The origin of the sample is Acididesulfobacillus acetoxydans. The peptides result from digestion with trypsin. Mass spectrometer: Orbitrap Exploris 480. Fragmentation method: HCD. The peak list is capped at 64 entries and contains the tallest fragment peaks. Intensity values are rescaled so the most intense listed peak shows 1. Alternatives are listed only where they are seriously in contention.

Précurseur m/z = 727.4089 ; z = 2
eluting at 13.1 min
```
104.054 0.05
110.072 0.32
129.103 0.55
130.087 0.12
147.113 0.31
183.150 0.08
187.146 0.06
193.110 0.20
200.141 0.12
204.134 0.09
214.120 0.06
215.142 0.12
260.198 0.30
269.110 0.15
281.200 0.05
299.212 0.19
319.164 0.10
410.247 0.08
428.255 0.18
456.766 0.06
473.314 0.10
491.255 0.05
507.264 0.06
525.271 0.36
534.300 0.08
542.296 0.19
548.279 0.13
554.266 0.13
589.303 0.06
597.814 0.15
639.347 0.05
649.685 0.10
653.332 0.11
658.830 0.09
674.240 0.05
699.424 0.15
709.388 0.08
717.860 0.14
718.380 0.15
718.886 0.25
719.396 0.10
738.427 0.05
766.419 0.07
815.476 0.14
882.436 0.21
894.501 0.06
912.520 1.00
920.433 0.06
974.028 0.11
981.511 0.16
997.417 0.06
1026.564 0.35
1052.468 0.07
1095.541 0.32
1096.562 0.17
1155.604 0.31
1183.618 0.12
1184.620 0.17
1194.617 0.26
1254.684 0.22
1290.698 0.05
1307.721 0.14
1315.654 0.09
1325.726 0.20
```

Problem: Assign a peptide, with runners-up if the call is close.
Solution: KAVENPGGEVNVLK
How sure: 0.99

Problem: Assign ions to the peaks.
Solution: 912.520 [y9+], 129.103 [y1-H2O+], 525.271 [b5-NH3+], 1026.564 [y10+], 1095.541 [b11+], 147.113 [y1+], 1155.604 [y11+], 260.198 [y2+], 1194.617 [b12+], 718.886 [precursor-NH3++], 1254.684 [y12+], 882.436 [b9+], 1325.726 [y13+], 299.212 [b3+], 542.296 [b5+], 428.255 [b4+], 981.511 [b10+], 597.814 [b12++], 1307.721 [b13+], 815.476 [y8+], 548.279 [b11++], 200.141 [b2+], 130.087 [y1-NH3+], 473.314 [y4+], 410.247 [b4-H2O+], 894.501 [y9-H2O+], 214.120 [int VN], 456.766 [y9++], 589.303 [b12-NH3++], 639.347 [b6+], 281.200 [b3-H2O+], 491.255 [b10++], 1290.698 [b13-NH3+]

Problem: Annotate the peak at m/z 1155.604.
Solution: The signal at m/z 1155.604 corresponds to y11+, namely the last 11 residues (ENPGGEVNVLK), charge 1+.